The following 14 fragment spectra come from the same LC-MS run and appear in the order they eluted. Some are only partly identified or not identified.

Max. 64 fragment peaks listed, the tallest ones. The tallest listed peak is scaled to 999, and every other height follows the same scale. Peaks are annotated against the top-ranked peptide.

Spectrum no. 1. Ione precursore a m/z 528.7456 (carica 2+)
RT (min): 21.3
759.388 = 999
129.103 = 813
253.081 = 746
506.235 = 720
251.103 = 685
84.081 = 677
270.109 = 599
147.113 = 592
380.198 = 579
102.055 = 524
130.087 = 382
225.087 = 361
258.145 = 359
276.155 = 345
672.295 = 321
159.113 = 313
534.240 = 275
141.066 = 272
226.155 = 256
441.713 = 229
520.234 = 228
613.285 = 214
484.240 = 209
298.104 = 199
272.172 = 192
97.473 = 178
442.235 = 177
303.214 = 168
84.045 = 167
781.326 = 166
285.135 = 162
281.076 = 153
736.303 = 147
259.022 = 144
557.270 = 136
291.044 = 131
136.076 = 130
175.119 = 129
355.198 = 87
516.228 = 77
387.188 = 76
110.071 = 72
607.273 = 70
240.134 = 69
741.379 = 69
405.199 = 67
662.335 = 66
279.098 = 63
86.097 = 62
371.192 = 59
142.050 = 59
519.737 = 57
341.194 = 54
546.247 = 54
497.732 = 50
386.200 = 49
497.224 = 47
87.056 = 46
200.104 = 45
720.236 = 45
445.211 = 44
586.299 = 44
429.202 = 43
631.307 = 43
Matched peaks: y1-H2O at 129.103, Imm-K-NH3 at 84.081, y1 at 147.113, Imm-E at 102.055, y1-NH3 at 130.087, y2-H2O at 258.145, y2 at 276.155, b2-H2O at 141.066, Imm-E-H2O at 84.045, y3-H2O at 387.188, y3 at 405.199, precursor-H2O^2 at 519.737
Candidates:
* GTPPPSDQ[+0.9840]EK, 0.80

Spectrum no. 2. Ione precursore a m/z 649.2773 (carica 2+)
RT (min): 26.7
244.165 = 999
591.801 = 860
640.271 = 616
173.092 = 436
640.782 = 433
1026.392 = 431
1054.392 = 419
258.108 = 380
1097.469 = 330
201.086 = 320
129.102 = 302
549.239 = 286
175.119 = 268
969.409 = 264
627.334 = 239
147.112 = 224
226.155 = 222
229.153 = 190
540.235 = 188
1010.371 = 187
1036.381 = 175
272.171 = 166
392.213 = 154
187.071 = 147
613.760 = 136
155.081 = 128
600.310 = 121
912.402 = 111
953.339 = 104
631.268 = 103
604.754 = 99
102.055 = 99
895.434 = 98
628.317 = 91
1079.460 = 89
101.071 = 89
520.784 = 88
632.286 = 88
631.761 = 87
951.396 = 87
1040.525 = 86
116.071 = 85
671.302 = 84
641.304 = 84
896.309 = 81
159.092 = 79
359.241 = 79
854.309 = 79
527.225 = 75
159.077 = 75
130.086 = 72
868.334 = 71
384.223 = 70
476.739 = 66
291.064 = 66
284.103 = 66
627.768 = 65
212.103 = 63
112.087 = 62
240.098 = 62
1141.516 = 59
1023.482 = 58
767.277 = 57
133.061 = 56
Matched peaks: y2 at 244.165, precursor-H2O^2 at 640.271, a2 at 173.092, a11 at 1026.392, b11 at 1054.392, b3 at 258.108, y11 at 1097.469, b2 at 201.086, y1-H2O at 129.102, y11^2 at 549.239, y9 at 969.409, y1 at 147.112, y2-H2O at 226.155, y11-H2O^2 at 540.235, b11-H2O at 1036.381, internal EG at 187.071, y12^2 at 613.760, b10 at 953.339, y12-H2O^2 at 604.754, Imm-E at 102.055, y11-H2O at 1079.460, y9-H2O at 951.396, internal GT at 159.077, y1-NH3 at 130.086, y4-H2O at 384.223, b3-H2O at 240.098, b8 at 767.277
Candidates:
* AEGAGTEEEGTPK and a sodium ion in place of a proton (+21.982 Da), position not fixed by the fragments, 0.90

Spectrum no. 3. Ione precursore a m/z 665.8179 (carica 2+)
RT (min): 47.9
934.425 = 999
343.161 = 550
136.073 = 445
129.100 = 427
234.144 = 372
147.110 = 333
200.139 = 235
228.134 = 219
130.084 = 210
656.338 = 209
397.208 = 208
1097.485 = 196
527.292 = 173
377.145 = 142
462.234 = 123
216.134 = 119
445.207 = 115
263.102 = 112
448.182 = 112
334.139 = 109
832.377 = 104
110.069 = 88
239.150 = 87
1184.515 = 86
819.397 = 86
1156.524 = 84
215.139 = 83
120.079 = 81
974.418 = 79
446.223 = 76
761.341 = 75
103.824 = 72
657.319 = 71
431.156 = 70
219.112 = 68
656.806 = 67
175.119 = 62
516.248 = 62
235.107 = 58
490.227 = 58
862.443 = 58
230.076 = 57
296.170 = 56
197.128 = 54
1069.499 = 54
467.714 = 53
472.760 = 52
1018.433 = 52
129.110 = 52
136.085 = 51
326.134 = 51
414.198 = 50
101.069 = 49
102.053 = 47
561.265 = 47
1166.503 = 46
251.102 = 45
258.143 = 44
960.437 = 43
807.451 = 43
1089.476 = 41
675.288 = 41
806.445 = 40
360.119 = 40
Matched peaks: none made
Candidates: not identified

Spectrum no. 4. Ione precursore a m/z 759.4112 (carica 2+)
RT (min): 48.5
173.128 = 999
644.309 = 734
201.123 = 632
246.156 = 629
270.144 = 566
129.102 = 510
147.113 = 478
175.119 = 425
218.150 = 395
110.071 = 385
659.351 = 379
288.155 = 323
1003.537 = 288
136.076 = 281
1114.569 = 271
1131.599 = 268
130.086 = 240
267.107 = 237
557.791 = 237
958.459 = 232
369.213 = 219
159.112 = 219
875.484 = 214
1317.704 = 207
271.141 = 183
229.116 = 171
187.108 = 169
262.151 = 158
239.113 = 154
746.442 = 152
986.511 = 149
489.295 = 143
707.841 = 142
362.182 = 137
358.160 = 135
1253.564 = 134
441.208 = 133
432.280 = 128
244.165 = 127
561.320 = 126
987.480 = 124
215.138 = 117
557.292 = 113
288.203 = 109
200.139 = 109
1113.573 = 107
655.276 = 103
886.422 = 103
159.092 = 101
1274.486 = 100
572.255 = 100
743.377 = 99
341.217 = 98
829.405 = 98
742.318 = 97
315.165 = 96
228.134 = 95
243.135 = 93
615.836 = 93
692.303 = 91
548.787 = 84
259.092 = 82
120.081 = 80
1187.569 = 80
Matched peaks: a2 at 173.128, b2 at 201.123, b3-H2O at 270.144, y1-H2O at 129.102, y1 at 147.113, y2 at 218.150, y11^2 at 659.351, b3 at 288.155, y8 at 1003.537, y9-NH3 at 1114.569, y9 at 1131.599, y1-NH3 at 130.086, y9-NH3^2 at 557.791, b4-H2O at 369.213, internal SV-CO at 159.112, y7 at 875.484, y11 at 1317.704, internal SV at 187.108, y6 at 746.442, y8-NH3 at 986.511, y4 at 432.280, y5 at 561.320, internal TI at 215.138, y9-H2O^2 at 557.292, y2-H2O at 200.139, y9-H2O at 1113.573, internal EK[+57.0215] at 315.165, internal VQ at 228.134, y10^2 at 615.836
Candidates:
* SISVQQEK[+57.0215]ETIAK, 0.70

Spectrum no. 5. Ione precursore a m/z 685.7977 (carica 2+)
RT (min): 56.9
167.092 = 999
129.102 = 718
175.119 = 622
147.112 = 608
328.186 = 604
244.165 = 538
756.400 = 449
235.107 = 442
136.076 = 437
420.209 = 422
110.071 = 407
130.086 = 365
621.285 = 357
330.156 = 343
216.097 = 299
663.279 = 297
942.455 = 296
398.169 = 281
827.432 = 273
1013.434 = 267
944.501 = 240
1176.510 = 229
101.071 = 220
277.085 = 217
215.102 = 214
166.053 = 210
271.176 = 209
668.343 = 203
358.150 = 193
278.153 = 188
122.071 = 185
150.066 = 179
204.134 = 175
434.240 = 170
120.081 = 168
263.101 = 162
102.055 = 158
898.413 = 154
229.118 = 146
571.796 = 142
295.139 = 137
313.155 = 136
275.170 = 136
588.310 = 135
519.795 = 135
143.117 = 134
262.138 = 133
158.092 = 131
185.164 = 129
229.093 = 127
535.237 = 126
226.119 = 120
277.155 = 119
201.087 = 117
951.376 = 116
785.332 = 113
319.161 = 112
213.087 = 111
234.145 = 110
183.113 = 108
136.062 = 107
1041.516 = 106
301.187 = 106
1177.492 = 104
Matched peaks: a1 at 167.092, y1-H2O at 129.102, y1 at 147.112, Imm-Y at 136.076, y4 at 420.209, Imm-H at 110.071, y1-NH3 at 130.086, a2 at 330.156, y9 at 1013.434, y10 at 1176.510, b2 at 358.150, y8 at 898.413, y2 at 262.138, y5 at 535.237, b7 at 951.376, y7 at 785.332, y3 at 319.161
Candidates:
* [+57.0215]-HYDLSYDTGDK, 0.60
* H[+57.0215]YDLSYDTGDK, 0.30
Positional isomers that this scan does not fully resolve.

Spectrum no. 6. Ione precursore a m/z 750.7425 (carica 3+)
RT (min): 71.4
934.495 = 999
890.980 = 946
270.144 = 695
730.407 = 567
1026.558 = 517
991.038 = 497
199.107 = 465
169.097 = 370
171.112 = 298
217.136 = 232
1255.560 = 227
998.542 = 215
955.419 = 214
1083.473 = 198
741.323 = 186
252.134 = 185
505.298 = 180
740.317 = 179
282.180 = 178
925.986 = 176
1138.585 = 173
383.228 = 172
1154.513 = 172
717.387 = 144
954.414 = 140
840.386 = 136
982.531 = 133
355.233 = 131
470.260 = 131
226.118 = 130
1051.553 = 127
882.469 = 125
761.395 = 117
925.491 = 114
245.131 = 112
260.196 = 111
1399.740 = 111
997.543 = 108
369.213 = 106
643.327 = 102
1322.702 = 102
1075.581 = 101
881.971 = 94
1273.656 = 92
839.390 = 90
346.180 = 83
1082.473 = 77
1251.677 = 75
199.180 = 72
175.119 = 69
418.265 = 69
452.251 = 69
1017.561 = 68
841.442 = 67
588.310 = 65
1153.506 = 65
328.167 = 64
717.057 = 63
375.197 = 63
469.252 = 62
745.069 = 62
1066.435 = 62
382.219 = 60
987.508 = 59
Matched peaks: y17^2 at 934.495, y16^2 at 890.980, b3 at 270.144, y7 at 730.407, y19^2 at 1026.558, y18^2 at 991.038, b2 at 199.107, internal PA at 169.097, a2 at 171.112, b3-H2O at 252.134, y5 at 505.298, internal PAL at 282.180, y17-NH3^2 at 925.986, b4 at 383.228, y20^3 M+1 at 717.387, y18-NH3^2 at 982.531, a4 at 355.233, b5 at 470.260, internal PQ at 226.118, y16-NH3^2 at 882.469, y17-H2O^2 at 925.491, y2 at 260.196, y13 at 1399.740, internal PALS at 369.213, y16-H2O^2 at 881.971, y4 at 418.265, b5-H2O at 452.251, y8-NH3 at 841.442, y20^3 at 717.057, internal SPQR at 469.252, precursor-NH3^3 at 745.069, internal PQR at 382.219, y9 at 987.508
Candidates:
* TPALSPQRPLTTQ[+0.9840]QPQSGTLK, 0.55
* TPALSPQRPLTTQQ[+0.9840]PQSGTLK, 0.45
Positional isomers that this scan does not fully resolve.

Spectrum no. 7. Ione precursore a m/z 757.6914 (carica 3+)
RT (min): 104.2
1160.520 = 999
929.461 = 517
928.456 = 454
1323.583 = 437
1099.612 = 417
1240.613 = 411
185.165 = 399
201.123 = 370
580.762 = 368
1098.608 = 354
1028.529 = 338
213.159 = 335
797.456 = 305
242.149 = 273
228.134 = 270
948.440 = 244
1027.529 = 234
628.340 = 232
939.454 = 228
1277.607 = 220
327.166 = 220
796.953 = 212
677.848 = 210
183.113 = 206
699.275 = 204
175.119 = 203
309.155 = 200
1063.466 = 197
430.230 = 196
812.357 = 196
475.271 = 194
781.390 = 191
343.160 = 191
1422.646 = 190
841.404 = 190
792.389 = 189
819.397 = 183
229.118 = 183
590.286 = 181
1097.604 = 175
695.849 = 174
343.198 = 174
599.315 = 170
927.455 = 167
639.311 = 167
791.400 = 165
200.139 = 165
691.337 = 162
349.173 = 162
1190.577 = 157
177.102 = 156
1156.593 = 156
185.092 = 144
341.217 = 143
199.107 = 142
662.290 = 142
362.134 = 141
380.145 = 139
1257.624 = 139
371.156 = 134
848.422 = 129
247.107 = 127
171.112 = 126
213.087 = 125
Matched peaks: y10 at 1160.520, y11 at 1323.583, y10^2 at 580.762, b3 at 228.134, y8 at 948.440, internal PDEGYH at 699.275, y9 at 1063.466, b4 at 343.160, y12 at 1422.646, y7 at 819.397, internal TLQ at 343.198, y5 at 599.315, a3 at 200.139, y3 at 349.173, b11-NH3 at 1190.577, internal LQV at 341.217, y11^2 at 662.290, internal N[+0.9840]YT-H2O at 362.134, internal N[+0.9840]YT at 380.145
Candidates:
* AGVN[+0.9840]YTLQVYPDEGYHISDK picked at isotope +1, 0.90
Modified residues: deamidation on N4 | Elemental formula: C102H148N24O35

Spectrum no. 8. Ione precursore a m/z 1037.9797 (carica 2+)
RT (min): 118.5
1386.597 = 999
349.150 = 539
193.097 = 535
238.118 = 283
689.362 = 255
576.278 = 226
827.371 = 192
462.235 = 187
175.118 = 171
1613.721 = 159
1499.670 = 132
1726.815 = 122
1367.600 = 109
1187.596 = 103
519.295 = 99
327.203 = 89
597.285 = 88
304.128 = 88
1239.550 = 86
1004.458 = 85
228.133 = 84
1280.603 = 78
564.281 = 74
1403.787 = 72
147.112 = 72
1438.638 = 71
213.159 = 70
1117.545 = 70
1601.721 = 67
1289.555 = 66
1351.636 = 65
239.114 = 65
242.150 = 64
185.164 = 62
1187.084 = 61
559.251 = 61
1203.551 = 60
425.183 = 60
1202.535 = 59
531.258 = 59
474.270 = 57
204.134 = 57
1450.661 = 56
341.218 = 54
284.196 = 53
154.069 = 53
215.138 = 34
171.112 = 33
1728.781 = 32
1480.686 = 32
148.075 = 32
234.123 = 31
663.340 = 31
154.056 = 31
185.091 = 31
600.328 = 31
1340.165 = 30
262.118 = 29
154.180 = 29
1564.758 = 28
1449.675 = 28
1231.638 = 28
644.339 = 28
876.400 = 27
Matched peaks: y11 at 1386.597, b2 at 349.150, a1 at 193.097, b5 at 689.362, b4 at 576.278, y6 at 827.371, b3 at 462.235, y1 at 175.118, y13 at 1613.721, y12 at 1499.670, y14 at 1726.815, y4 at 597.285, internal LN at 228.133, y10 at 1289.555, internal QL at 242.150, b4-NH3 at 559.251, internal LNL at 341.218, internal PS at 185.091
Candidates:
* [+57.0215]-YQLNLPSYPDTEC[+57.0215]VYR, 0.70

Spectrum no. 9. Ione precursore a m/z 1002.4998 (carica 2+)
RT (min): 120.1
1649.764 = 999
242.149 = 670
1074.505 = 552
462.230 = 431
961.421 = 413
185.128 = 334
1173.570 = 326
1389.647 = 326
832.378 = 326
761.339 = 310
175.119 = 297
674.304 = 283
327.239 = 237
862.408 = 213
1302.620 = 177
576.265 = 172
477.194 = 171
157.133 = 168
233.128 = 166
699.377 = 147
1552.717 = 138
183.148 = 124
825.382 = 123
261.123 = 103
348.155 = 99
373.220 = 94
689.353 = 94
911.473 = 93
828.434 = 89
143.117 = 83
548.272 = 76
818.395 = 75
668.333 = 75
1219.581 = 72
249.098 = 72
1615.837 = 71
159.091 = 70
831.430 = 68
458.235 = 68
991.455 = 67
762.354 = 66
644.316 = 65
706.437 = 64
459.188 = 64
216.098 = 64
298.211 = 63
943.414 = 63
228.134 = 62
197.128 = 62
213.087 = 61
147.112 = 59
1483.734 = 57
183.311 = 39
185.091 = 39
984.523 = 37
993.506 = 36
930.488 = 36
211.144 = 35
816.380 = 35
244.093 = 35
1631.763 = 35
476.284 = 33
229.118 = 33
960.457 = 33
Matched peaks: y15 at 1649.764, b3 at 242.149, y10 at 1074.505, y4 at 462.230, y9 at 961.421, b2 at 185.128, y11 at 1173.570, y13 at 1389.647, y8 at 832.378, y7 at 761.339, y1 at 175.119, y6 at 674.304, y12 at 1302.620, internal PYSEV at 576.265, internal PYSE at 477.194, a2 at 157.133, internal PY-CO at 233.128, y14 at 1552.717, internal LP-CO at 183.148, y15^2 at 825.382, internal PY at 261.123, internal PYS at 348.155, internal PYSEVI at 689.353, b8 at 831.430, y9-H2O at 943.414, internal PD at 213.087, internal SP at 185.091, b9 at 930.488, internal LP at 211.144, y15-H2O^2 at 816.380, y15-H2O at 1631.763, internal EV at 229.118
Candidates:
* ALGLPYSEVIEASPDGTER, 0.99
Modified residues: none | Elemental formula: C87H138N22O32 | Error: +0.1 ppm

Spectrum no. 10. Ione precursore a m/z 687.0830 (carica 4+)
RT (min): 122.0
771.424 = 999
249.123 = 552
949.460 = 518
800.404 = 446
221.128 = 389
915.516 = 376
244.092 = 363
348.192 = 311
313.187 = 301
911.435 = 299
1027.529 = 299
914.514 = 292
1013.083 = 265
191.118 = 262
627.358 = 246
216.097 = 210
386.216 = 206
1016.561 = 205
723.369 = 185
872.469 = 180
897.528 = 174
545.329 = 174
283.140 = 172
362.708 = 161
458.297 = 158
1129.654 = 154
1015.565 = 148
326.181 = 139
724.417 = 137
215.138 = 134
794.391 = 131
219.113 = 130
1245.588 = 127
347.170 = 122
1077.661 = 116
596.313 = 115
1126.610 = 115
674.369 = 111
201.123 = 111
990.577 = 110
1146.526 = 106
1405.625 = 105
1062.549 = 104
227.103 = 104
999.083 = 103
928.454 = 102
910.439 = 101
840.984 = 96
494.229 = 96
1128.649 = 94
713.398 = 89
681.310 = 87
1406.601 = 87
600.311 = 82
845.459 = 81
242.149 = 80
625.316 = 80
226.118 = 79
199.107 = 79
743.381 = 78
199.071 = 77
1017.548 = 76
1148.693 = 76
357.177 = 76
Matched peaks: y7 at 771.424, a2 at 191.118, y7^2 at 386.216, y8 at 872.469, y5 at 545.329, internal PAN at 283.140, y4 at 458.297, b2 at 219.113, b11 at 1245.588, b3 at 347.170, y6 at 674.369, b10 at 1146.526, b12 at 1405.625, internal PESPTI at 625.316
Candidates:
* AFQFVETHGEVC[+57.0215]PANWTPESPTIK, 0.90
Modified residues: carbamidomethylation on C12 | Elemental formula: C124H181N31O38S | Error: +4.5 ppm

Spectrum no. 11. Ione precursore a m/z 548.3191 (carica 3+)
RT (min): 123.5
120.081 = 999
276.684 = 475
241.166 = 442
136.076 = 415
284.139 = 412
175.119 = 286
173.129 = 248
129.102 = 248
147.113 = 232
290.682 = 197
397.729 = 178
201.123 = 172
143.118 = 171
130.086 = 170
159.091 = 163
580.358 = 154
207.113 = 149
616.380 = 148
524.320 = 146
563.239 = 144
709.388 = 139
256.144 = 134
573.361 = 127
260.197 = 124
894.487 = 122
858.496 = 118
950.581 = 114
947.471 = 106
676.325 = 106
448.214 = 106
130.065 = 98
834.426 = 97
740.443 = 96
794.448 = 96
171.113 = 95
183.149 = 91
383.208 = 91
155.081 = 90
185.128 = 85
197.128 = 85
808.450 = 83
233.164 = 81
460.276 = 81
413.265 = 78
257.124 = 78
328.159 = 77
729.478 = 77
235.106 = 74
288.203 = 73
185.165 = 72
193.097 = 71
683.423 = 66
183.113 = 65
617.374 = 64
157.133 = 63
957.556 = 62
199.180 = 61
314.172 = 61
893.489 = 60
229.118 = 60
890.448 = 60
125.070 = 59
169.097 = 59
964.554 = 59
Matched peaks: y1 at 175.119, y10^2 at 524.320, y9 at 950.581, y7 at 740.443, b3 at 257.124, b4 at 328.159, y6 at 683.423
Candidates:
* AGQAIPGPPLGPILGQR picked at isotope +1, 0.80

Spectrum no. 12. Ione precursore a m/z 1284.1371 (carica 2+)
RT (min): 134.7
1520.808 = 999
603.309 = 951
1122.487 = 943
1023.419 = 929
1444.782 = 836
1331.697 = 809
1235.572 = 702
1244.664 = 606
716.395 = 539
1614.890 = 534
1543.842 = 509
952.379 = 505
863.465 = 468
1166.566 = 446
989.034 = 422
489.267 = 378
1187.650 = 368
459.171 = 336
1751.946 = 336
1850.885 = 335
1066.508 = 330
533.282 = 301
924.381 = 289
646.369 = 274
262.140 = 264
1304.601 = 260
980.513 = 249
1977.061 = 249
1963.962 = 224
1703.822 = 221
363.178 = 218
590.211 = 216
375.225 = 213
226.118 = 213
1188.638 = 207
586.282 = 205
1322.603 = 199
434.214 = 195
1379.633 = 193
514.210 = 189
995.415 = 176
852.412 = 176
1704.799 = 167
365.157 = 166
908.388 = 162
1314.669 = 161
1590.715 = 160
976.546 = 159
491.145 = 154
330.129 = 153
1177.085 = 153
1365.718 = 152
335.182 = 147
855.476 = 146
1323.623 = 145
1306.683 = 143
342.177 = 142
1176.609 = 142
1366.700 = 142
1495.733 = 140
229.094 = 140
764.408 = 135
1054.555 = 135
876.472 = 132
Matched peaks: y5 at 603.309, b10 at 1122.487, b9 at 1023.419, y13 at 1444.782, y12 at 1331.697, b11 at 1235.572, y11 at 1244.664, y6 at 716.395, y15 at 1614.890, y14 at 1543.842, b8 at 952.379, y7 at 863.465, y18^2 at 989.034, y4 at 489.267, y10 at 1187.650, b4 at 459.171, y16 at 1751.946, b17 at 1850.885, internal PQHAV at 533.282, internal PQHAVL at 646.369, y2 at 262.140, b12-H2O at 1304.601, y18-NH3^2 at 980.513, y18 at 1977.061, b18 at 1963.962, b16 at 1703.822, internal PQH at 363.178, b5 at 590.211, y3 at 375.225, internal PQ at 226.118, y5-NH3 at 586.282, b12 at 1322.603, internal PQHA at 434.214, b13 at 1379.633, b16^2 at 852.412, y12-NH3 at 1314.669, b15 at 1590.715, y8 at 976.546, internal DDEM at 491.145, b3 at 330.129, internal INN at 342.177, internal NN at 229.094, y19^2 at 1054.555, y16^2 at 876.472
Candidates:
* VDDEMPQHAVLSGPNLFINNLN[+0.9840]K picked at isotope +1, 0.90
Modified residues: deamidation on N22 | Elemental formula: C112H176N30O37S

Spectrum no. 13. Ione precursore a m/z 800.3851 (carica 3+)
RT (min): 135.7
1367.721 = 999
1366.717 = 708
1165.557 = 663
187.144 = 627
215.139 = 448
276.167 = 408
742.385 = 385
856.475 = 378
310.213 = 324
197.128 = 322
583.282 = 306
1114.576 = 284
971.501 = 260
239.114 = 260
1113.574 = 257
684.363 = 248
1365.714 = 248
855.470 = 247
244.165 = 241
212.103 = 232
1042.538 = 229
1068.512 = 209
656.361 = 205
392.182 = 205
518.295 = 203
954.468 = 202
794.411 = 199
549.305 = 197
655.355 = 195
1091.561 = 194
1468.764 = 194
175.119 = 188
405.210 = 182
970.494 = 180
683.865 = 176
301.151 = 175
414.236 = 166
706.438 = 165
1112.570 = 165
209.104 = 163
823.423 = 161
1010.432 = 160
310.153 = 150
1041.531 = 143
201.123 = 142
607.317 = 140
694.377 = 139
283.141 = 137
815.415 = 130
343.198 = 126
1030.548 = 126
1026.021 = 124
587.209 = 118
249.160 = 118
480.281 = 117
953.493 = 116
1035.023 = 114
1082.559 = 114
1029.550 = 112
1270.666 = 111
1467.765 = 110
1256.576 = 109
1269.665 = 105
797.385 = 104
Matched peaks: y10 at 1165.557, y10^2 at 583.282, y9 at 1068.512, y8 at 954.468, b3 at 301.151, b4 at 414.236, y7 at 823.423, y6 at 694.377, b3-H2O at 283.141, y4 at 480.281
Candidates:
* ATQLFTN[+0.9840]QTDIPNMEDVYAVK, 0.65
* ATQLFTNQ[+0.9840]TDIPNMEDVYAVK, 0.20

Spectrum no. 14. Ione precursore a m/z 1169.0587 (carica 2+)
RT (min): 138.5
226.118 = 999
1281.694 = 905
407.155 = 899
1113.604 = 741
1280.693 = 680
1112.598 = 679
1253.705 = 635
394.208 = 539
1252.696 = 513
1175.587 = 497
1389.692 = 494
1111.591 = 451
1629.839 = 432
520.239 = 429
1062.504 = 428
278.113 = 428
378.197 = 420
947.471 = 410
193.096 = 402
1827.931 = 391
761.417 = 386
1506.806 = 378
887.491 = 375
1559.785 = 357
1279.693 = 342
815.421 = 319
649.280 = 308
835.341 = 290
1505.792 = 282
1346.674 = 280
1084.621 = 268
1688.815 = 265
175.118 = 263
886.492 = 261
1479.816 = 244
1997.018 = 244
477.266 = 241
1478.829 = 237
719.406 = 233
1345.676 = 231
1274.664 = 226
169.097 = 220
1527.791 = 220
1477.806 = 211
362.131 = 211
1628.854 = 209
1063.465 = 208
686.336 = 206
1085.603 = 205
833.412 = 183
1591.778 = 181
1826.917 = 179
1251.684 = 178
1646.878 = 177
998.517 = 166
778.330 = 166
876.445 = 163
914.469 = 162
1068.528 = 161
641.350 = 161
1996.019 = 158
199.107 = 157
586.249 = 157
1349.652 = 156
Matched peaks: b3 at 407.155, y12 at 1175.587, y14 at 1389.692, b4 at 520.239, y11 at 1062.504, b2 at 278.113, y4 at 378.197, y10 at 947.471, a1 at 193.096, y8 at 761.417, y16 at 1559.785, b5 at 649.280, b7 at 835.341, y17 at 1688.815, y5 at 477.266, y13 at 1274.664, b9 at 1063.465, y14-H2O^2 at 686.336, b6 at 778.330, y9 at 876.445
Candidates:
* [+57.0215]-YGELEEGIDVLDADGNLVGSSK, 0.70

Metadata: Organism of origin: Mus musculus. Experimental condition: genotype: wild type. For digestion, trypsin was used. Measured on Q Exactive Plus (HCD).